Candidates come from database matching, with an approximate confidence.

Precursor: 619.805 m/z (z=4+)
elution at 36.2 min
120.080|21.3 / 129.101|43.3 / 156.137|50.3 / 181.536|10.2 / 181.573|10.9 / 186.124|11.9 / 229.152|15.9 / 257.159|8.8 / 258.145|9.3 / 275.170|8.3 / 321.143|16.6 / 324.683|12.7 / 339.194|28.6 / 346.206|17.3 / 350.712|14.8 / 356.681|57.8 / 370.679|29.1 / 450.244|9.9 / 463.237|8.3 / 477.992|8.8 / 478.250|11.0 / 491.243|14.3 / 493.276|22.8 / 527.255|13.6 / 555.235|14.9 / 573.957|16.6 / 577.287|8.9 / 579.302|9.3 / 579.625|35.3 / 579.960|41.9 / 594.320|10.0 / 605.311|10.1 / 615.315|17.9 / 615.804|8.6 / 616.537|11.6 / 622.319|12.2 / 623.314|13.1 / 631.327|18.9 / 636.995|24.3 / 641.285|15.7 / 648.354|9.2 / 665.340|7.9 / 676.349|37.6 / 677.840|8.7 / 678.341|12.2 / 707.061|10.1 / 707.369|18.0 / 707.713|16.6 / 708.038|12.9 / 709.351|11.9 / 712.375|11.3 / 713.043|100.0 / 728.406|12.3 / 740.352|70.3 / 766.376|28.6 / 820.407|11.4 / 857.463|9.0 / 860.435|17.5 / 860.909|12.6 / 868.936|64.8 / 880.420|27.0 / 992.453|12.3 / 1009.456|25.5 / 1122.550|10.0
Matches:
- GKGM[Oxidation]HGGVPGGKQFIENGSEFAQK (confidence 0.98)
Molecular formula: C107H166N32O34S
Calculated monoisotopic mass: 2475.1965 Da
Bonds covered: 13 of 23
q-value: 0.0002
Measured neutral mass: 2475.191 Da
Matched peaks: 275.170 is y2; 346.206 is y3; 493.276 is y4; 622.319 is y5; 709.351 is y6; 766.376 is y7; 880.420 is y8; 1009.456 is y9; 1122.550 is y10; 820.407 is y15^2; 868.936 is y16^2; 579.625 is y16^3; 186.124 is b2; 641.285 is b7; 321.143 is b7^2; 740.352 is b8; 370.679 is b8^2; 677.840 is b14^2; 992.453 is b20^2; 129.101 is y1-H2O; 257.159 is y2-H2O; 258.145 is y2-NH3; 860.435 is y16-NH3^2; 577.287 is b7-CH4SO; 676.349 is b8-CH4SO; 615.315 is p-H2O^4; 120.080 is Imm-F; 579.960 is y16^3 isotope; 678.341 is b14^2 isotope

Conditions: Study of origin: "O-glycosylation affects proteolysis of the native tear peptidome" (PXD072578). The sample was obtained from Homo sapiens. Sample conditions: material: tear fluid; extract: endogenous peptides (10 kDa filtrate). Which protease was used? None; the peptides were measured undigested. Run on Orbitrap Eclipse, fragmented with HCD.